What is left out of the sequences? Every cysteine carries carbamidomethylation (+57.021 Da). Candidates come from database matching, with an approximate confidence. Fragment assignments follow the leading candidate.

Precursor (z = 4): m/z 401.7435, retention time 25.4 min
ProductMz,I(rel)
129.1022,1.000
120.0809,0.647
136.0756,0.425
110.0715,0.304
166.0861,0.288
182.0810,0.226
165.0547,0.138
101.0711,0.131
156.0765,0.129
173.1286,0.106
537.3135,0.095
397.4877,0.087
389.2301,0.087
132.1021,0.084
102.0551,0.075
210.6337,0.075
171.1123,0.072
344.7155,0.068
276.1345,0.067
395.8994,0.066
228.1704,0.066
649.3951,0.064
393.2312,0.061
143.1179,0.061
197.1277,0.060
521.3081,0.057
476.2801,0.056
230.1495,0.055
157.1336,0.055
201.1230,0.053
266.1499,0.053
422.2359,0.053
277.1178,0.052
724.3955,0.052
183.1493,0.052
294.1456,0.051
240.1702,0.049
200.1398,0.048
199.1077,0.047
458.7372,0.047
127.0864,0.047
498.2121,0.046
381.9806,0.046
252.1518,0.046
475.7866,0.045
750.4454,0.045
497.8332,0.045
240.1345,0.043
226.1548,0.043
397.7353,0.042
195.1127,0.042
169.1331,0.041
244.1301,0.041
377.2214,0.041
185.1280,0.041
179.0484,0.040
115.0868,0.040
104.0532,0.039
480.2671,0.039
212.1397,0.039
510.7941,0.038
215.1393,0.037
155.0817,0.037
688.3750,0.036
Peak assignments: y1 +F = 166.0861 | y2 +Q = 294.1456 | y3 +K = 422.2359 | y4 +V = 521.3081 | y5 +K = 649.3951 | y6 +T = 750.4454 | y8^2+ +SI = 475.7866 | b2^2+ +KK = 129.1022 | y2-H2O = 276.1345 | y2-NH3 = 277.1178 | b2-NH3 = 240.1702 | b7-NH3 = 724.3955 | precursor-NH3^4+ = 397.4877 | Imm-Q = 101.0711 | Imm-F = 120.0809 | precursor-NH3^4+ 13C = 397.7353
Candidate: KKPTQASITKVKQF
Confidence in the match: confident
PTMs: none
Monoisotopic mass: 1602.9457 Da
Precursor mass error: -0.5 ppm
Share of listed intensity explained: 44%
Bonds covered: 8 of 13
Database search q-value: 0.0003
Precursor neutral mass: 1602.945 Da
Cleavage: one end was not made by the enzyme

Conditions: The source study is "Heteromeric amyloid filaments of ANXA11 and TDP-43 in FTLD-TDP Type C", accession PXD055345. Sample organism: Homo sapiens. Experimental condition: material: prefrontal cortex, sarkosyl-insoluble filament extract; clinical group: FTLD-TDP type C; extract: sarkosyl-insoluble, chymotrypsin digest; fraction: 3. Digestion was done with chymotrypsin. Acquired on Q Exactive Plus with HCD.